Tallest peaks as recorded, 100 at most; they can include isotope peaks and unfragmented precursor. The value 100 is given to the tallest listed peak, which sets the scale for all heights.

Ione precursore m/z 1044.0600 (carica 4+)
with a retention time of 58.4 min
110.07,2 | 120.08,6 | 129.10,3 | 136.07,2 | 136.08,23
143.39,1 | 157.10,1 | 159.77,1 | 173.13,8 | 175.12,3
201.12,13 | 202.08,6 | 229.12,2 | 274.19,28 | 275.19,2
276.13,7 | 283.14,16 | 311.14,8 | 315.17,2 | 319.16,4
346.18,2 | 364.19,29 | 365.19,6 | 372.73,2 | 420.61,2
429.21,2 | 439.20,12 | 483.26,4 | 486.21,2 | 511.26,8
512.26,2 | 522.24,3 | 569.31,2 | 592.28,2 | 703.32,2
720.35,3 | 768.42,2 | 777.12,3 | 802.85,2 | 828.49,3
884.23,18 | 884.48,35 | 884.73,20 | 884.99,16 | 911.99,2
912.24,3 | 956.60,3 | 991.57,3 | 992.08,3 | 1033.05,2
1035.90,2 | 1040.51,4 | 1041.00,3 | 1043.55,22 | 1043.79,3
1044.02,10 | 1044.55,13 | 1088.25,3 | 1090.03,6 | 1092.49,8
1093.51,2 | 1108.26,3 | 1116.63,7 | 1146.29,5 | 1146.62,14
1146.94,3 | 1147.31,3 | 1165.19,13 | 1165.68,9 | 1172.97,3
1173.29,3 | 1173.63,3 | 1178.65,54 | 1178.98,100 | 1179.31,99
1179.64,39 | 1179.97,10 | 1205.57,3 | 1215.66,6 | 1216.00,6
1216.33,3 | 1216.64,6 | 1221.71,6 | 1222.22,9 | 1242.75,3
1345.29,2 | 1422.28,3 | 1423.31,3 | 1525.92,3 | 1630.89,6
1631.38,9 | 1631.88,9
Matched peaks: 175.12 is y1+; 274.19 is y2+; 828.49 is y7+; 956.60 is y8+; 1242.75 is y11+; 1525.92 is y14+; 991.57 is y19++; 1116.63 is y21++; 1165.19 is y22++; 777.12 is y22+++; 1221.71 is y23++; 1422.28 is y27++; 1035.90 is y29+++; 1146.29 is y32+++; 1178.65 is y33+++; 201.12 is b2+; 364.19 is b3+; 511.26 is b4+; 346.18 is b3-H2O+; 173.13 is a2+; 483.26 is a4+; 129.10 is internal GV-CO; 157.10 is internal GV; 229.12 is internal DL; 276.13 is internal FQ; 283.14 is internal YF-CO; 311.14 is internal YF; 429.21 is internal PPSF; 439.20 is internal YFQ; 592.28 is internal PPSFY; 110.07 is immonium H; 120.08 is immonium F; 136.08 is immonium Y; 275.19 is y2+ isotope; 365.19 is b3+ isotope; 512.26 is b4+ isotope; 992.08 is y19++ isotope; 1146.62 is y32+++ isotope; 1178.98 is y33+++ isotope; 1179.31 is y33+++ 2nd isotope; 1179.64 is y33+++ 3rd isotope; 1222.22 is y23++ isotope
Sequences that fit:
1. SIYFQPPSFYVSAQDLPHIENGGVAVLTGKKVVQLDVR selected as M+1 (75%)
2. SIYFQ[+0.9840]PPSFYVSAQDLPHIENGGVAVLTGKKVVQLDVR (10%)
Protein's organism: Homo sapiens

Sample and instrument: Origin (species): Homo sapiens. Protease for the digest: trypsin. Which fragmentation method? HCD.